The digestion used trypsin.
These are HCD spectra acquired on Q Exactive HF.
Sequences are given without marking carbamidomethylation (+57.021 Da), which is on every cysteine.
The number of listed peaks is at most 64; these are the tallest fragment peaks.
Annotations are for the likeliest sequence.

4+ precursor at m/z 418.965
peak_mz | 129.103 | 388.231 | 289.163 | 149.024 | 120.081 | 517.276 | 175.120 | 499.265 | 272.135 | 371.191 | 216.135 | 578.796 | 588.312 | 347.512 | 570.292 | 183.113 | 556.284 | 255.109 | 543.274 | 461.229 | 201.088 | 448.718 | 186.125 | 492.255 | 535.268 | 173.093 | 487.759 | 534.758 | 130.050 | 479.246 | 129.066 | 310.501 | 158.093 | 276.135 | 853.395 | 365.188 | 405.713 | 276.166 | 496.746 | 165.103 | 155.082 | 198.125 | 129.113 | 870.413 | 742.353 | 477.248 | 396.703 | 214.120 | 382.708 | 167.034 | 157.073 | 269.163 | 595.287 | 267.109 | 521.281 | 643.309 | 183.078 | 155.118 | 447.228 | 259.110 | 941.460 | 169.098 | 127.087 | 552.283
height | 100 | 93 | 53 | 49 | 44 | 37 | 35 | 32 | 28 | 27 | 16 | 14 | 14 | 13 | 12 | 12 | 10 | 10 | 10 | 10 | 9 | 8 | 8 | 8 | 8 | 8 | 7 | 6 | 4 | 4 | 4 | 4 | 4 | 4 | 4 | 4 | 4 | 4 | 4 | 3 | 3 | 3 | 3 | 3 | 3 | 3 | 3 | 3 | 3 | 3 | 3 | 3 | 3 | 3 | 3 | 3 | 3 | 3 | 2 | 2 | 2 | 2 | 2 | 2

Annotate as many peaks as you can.
imm F at 120.081 | imm R at 129.113 | y1-NH3 at 158.093 | internal AE-CO at 173.093 | y1 at 175.120 | internal AE-H2O at 183.078 | internal VN-CO at 186.125 | b2-H2O at 198.125 | internal AE at 201.088 | internal VN at 214.120 | b2 at 216.135 | internal HE at 267.109 | b3-H2O at 269.163 | y2-NH3 at 272.135 | internal FQ at 276.135 | y2 at 289.163 | y12 4+ at 365.188 | y3 at 388.231 | b7-H2O 2+ at 396.703 | b7 2+ at 405.713 | b8 2+ at 479.246 | y8 2+ at 496.746 | y4-H2O at 499.265 | y4 at 517.276 | b9-NH3 2+ at 534.758 | b9 2+ at 543.274 | b10 2+ at 578.796 | y5 at 588.312 | b11 2+ at 643.309

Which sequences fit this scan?
SKAEKHEFQAEVNR - very strong